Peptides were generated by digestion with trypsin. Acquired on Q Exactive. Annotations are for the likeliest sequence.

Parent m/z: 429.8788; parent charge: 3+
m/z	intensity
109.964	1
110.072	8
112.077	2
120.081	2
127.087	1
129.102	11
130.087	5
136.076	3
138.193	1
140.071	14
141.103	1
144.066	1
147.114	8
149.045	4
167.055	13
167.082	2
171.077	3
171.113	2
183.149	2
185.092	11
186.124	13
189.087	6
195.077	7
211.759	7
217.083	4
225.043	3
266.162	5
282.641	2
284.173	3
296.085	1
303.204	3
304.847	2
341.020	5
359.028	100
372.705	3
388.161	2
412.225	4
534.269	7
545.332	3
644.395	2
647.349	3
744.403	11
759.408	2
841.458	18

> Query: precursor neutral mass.
Using (m/z − 1.00728) × 3, the mass is 1286.615 Da.

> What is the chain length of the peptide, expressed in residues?
11 residues.

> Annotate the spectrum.
147.114 is y1, 284.173 is y2, 534.269 is y4, 647.349 is y5, 744.403 is y6, 372.705 is y6++, 841.458 is y7, 129.102 is y1-H2O, 130.087 is y1-NH3, 266.162 is y2-H2O, 412.225 is y7-H2O++, 388.161 is SYH internal, 110.072 is imm(H), 136.076 is imm(Y)

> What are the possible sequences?
ETDTPPLSYHK - 0.99

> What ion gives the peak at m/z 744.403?
m/z 744.403, ion y6, the last 6 residues (PLSYHK), charge 1+.

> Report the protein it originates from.
RNA polymerase sigma-54 factor (sigL, P24219), residues 51 to 61.

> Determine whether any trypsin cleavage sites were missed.
No.